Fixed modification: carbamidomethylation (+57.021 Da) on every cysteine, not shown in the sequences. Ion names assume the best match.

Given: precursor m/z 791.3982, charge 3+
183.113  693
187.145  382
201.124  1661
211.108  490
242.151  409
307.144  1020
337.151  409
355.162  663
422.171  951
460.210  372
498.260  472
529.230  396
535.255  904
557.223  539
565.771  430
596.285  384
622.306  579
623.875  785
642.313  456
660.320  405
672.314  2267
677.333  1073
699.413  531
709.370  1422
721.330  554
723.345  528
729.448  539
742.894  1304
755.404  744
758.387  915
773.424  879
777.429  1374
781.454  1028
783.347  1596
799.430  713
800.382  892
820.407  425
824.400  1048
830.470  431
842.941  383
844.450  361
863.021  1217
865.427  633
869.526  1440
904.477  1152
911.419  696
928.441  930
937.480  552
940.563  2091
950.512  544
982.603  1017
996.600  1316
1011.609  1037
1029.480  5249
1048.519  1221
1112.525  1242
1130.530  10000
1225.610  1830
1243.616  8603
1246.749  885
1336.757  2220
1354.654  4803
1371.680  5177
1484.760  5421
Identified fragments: y_9 (1130.53), y_10 (1243.62), y_12 (1484.76), y_8 (1029.48), y_11 (1371.68), y_11-NH3 (1354.65), y_5 (672.31), b_12-NH3 (1225.61), a_2 (201.12), y_6-NH3 (783.35), y_12^2 (742.89), y_9-H2O (1112.53), y_11-H2O^2 (677.33), y_2 (307.14), y_3 (422.17), y_7 (928.44), y_4 (535.26), y_6 (800.38), y_13^2 (799.43), y_7-NH3 (911.42), b_4-H2O (355.16), y_10^2 (622.31), b_6-H2O (557.22), b_2-H2O (211.11), y_9^2 (565.77), int. LQ (242.15), y_14^2 (842.94), b_5 (460.21)
Best candidate: EVGSSDLSLLQLTTQQHIDCK
Chance of being right: 99%
Competing matches: none
Modifications: only the fixed ones; Chemical formula: C99H166N28O37S; Monoisotopic mass: 2371.1689 Da; Precursor mass error: +1.6 ppm; Explained intensity: 66%; Cleavages seen: 14 of 20; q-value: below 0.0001; From protein: Uncharacterized protein (BN1205_062110, V4YRJ7); Position in protein: 262-282; Measured neutral mass: 2371.173 Da; Order not fixed by the main ion series: E1-S5, D6-L7, C20-K21

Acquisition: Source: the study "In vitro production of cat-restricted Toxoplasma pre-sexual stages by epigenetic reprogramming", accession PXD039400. Organisms in this study: Homo sapiens and Toxoplasma gondii RH. Conditions of this sample: strain: RH AP2XII-1 mAID / AP2XI-2 mAID; material: infected human foreskin fibroblast cells; genotype: AP2XII-1 and AP2XI-2 conditional double knockdown (auxin-inducible degron); treatment: indole-3-acetic acid (AP2 depletion); time: 48 h; medium: DMEM with 10% fetal bovine serum. The sample was digested using trypsin. Acquisition was done on Q Exactive HF.